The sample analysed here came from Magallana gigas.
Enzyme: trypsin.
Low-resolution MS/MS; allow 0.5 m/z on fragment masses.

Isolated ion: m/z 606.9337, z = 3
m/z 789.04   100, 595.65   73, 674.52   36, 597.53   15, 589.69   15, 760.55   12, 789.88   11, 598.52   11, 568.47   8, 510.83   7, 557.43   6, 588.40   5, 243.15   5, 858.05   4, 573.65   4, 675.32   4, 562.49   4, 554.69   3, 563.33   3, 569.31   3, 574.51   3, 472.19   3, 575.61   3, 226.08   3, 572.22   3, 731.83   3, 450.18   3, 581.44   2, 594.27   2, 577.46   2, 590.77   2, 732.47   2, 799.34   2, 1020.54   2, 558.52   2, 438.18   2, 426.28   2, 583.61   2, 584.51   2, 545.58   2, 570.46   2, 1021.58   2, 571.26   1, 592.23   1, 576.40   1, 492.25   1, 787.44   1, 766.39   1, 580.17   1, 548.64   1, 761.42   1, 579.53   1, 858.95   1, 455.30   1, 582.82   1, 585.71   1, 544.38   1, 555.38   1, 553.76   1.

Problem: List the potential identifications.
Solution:
1. NQGGDPDDPEAEQYRK - 0.99

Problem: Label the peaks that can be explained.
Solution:
mz,ion
594.27,y4
510.83,y8 2+
568.47,y9 2+
674.52,y11 2+
731.83,y12 2+
760.55,y13 2+
789.04,y14 2+
243.15,b2
472.19,b5
226.08,b2-NH3

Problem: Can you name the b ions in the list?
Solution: b2 and b5.